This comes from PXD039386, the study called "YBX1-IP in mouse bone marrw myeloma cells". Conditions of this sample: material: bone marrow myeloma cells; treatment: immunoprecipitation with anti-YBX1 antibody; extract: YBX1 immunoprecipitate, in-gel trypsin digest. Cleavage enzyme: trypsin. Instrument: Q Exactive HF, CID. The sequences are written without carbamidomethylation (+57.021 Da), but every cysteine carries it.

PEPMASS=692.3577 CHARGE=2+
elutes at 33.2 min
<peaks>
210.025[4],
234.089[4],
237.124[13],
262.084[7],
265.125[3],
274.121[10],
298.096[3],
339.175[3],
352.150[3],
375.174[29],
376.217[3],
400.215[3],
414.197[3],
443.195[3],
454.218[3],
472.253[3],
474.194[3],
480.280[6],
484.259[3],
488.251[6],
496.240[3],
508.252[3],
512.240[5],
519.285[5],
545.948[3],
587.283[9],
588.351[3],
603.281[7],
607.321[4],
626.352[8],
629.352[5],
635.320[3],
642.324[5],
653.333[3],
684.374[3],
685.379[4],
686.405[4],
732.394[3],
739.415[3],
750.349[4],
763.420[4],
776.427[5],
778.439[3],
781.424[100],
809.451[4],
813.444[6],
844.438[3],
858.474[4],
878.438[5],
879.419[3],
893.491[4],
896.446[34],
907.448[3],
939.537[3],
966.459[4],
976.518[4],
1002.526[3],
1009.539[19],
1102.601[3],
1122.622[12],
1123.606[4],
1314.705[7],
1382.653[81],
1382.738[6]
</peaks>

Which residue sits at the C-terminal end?
Lysine, written K.

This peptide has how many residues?
Number of residues: 12.

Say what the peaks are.
480.280 y4 | 684.374 y6 +GF | 781.424 y7 +P | 896.446 y8 +D | 1009.539 y9 +I | 1122.622 y10 +L | 262.084 b2 +TC | 375.174 b3 +L | 488.251 b4 +I | 603.281 b5 +D | 878.438 y8-18 | 879.419 y8-17 | 234.089 a2 | 274.121 int(CL) | 472.253 int(PGFGL) | 635.320 int(PGFGLY)

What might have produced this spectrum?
{"TCLIDPGFGLYK": "99%"}

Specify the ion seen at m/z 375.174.
It is b3 at m/z 375.174: the first 3 residues (TCL), charge 1+.

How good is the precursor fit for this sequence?
m/z calculated: 692.3525. Resulting error: +7.5 ppm.

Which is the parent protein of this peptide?
E3 ubiquitin-protein ligase UHRF2 (Uhrf2, Q7TMI3), residues 118 to 129.

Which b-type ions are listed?
b2, b3, b4 and b5.